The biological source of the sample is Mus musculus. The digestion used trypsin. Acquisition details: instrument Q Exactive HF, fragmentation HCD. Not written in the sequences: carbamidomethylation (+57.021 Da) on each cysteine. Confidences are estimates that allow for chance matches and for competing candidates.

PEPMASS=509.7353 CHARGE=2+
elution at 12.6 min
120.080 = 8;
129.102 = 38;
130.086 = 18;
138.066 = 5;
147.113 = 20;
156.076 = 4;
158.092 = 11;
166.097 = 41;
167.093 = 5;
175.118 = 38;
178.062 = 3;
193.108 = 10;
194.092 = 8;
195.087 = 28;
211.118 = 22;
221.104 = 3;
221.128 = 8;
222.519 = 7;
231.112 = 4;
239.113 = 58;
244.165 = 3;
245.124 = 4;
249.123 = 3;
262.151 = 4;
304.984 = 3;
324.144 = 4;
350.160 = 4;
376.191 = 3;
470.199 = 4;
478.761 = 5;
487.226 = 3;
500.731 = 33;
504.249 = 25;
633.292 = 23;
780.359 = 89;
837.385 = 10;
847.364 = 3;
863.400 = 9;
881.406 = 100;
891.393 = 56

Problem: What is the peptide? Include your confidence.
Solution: HTFEQNSR 0.99

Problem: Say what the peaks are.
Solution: 175.118 [y1], 262.151 [y2], 376.191 [y3], 504.249 [y4], 633.292 [y5], 780.359 [y6], 881.406 [y7], 239.113 [b2], 158.092 [y1-NH3], 245.124 [y2-NH3], 487.226 [y4-NH3], 863.400 [y7-H2O], 221.104 [b2-H2O], 211.118 [a2], 500.731 [prec-H2O^2+], 221.128 [int(TF-CO)], 231.112 [int(TF-H2O)], 249.123 [int(TF)], 120.080 [Imm-F]

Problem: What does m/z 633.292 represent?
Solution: m/z 633.292: y5, the last 5 residues (EQNSR), charge 1+.

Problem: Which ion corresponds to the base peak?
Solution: What appears at m/z 881.406 is y7, namely the last 7 residues (TFEQNSR), charge 1+.